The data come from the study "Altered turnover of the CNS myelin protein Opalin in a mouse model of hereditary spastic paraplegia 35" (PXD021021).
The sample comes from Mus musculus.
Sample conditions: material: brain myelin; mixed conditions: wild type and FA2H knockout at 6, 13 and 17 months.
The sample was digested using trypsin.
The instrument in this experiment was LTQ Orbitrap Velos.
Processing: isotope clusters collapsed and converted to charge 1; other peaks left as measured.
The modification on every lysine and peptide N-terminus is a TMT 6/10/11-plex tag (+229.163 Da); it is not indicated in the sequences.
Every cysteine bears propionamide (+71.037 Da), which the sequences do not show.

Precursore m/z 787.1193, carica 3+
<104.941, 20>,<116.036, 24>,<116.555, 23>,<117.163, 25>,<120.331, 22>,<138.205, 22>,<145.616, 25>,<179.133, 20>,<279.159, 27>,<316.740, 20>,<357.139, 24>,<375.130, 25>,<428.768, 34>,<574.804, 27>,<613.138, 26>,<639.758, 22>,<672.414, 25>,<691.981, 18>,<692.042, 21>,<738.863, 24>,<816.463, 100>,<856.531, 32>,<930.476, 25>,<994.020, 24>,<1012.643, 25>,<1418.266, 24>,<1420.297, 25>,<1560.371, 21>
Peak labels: y7 816.463; b4 672.414; b6 856.531
Ranked matches:
1. SIIEIASTGIESLPVNFALR, 60%
Observed mass: 2358.336 Da